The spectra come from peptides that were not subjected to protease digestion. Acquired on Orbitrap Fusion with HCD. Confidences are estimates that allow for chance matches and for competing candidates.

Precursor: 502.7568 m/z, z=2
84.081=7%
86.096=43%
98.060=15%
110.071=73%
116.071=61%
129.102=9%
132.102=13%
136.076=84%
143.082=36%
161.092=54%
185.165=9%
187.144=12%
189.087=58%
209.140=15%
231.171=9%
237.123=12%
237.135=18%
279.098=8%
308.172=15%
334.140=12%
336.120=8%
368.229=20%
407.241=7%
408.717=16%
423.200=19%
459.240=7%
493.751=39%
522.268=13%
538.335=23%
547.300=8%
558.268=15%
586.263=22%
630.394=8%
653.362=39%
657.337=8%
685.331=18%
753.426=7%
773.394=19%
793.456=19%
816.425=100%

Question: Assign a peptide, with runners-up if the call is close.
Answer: STYDGLHVI, 0.99

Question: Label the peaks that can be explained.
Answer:
816.425 y7
136.076 immonium Y
110.071 immonium H
189.087 b2
161.092 a2
86.096 immonium L/I
653.362 y6
493.751 parent-H2O 2+
538.335 y5
368.229 y3
423.200 internal DGLH
237.135 internal HV
408.717 y7 2+
308.172 internal GLH
209.140 internal HV-CO
132.102 y1
334.140 b3-H2O
231.171 y2
279.098 internal YD
336.120 internal YDG
459.240 y8 2+
407.241 internal GLHV

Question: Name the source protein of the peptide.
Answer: CNK3/IPCEF1 fusion protein (CNK3/IPCEF1, G9CGD6), residues 229 to 237 (shared; other genes: 2).

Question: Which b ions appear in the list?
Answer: b2.

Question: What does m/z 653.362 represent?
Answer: That peak, m/z 653.362, is y6: the last 6 residues (DGLHVI), charge 1+.